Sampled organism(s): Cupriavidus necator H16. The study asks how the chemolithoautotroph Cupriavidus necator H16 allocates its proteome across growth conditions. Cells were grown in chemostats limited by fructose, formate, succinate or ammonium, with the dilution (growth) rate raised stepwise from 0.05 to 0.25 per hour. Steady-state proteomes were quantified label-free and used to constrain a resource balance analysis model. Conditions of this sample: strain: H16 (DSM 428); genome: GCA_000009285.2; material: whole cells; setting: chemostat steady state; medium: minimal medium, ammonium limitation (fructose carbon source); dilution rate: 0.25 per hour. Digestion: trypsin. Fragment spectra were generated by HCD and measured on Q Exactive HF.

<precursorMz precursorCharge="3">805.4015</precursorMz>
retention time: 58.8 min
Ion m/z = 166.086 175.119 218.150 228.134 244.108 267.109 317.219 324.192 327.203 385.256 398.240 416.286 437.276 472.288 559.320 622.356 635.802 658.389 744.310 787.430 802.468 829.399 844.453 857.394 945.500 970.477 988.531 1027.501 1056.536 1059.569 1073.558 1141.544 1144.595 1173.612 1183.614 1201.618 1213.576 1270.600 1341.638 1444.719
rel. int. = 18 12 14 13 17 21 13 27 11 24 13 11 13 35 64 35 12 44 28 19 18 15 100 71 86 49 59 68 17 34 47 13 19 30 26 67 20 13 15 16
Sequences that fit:
- HEWSFGLLGWGAQTGEVSSPLR	99%
Formula: C110H160N30O32 | Calculated mass: 2413.1815 Da | Precursor mass error: +0.5 ppm | Backbone bonds with an ion: 16 of 21 | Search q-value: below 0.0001 | Measured neutral mass: 2413.183 Da | Order not shown by the fragments: H1-E2, W3-G6, P20-L21
Fragment annotation: 175.119 is y1, 228.134 is y4-NH3++, 244.108 is int. GW, 267.109 is b2, 385.256 is y3, 472.288 is y4, 559.320 is y5, 635.802 is b11++, 658.389 is y6, 744.310 is b6, 787.430 is y7, 829.399 is a7, 844.453 is y8, 857.394 is b7, 945.500 is y9, 970.477 is b8, 1027.501 is b9, 1056.536 is y10-NH3, 1073.558 is y10, 1144.595 is y11, 1183.614 is y12-H2O, 1201.618 is y12, 1213.576 is b10, 1270.600 is b11, 1341.638 is b12, 1444.719 is y14